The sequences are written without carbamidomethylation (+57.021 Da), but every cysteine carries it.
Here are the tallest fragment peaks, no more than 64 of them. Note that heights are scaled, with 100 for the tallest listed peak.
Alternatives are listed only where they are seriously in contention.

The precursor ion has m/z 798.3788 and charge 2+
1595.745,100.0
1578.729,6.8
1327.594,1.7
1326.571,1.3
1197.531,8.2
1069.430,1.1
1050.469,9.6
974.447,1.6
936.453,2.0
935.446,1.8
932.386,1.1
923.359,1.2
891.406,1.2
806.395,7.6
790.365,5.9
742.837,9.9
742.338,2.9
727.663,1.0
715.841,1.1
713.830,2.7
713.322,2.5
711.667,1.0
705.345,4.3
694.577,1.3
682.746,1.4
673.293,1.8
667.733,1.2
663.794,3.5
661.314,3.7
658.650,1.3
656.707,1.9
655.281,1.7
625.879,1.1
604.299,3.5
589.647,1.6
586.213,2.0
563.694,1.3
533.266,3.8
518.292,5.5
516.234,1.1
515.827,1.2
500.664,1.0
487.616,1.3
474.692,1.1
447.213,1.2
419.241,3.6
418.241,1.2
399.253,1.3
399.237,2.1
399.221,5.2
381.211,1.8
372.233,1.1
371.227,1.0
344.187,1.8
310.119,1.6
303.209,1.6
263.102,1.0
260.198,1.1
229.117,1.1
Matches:
1. LGVEFDETTADDRK | 99%
Elemental formula: C67H106N18O27; Monoisotopic mass: 1594.7475 Da; Error: -2.8 ppm; Measured neutral mass: 1594.743 Da; Order not fixed by the main ion series: L1-G2, R13-K14
Interpreted peaks: 303.21 is y2 | 371.23 is a4 | 381.21 is b4-H2O | 399.22 is b4 | 418.24 is y3 | 516.23 is y4-NH3 | 533.27 is y4 | 604.30 is y5 | 655.28 is y11-NH3^2 | 661.31 is b6 | 663.79 is y11^2 | 705.35 is y6 | 713.32 is y12^2 | 713.83 is y12^2 M+1 | 790.37 is b7 | 806.40 is y7 | 891.41 is b8 | 935.45 is y8 | 936.45 is y8 M+1 | 974.45 is b9-H2O | 1050.47 is y9 | 1197.53 is y10 | 1326.57 is y11 | 1595.75 is p

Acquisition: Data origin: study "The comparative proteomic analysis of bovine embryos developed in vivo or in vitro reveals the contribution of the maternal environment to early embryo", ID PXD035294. The sample material stems from Bos taurus. The study compares the proteome of bovine embryos developed in vivo (recovered from superovulated, inseminated donors) with embryos produced in vitro, to assess the maternal contribution to early development. Pools of 4 grade-1 embryos at five stages (4-6 cell, 8-12 cell, morula, compact morula, blastocyst) were analysed by label-free quantitative nanoLC-MS/MS, with 3-4 pools per origin and stage. Digest: trypsin. These spectra were measured on timsTOF.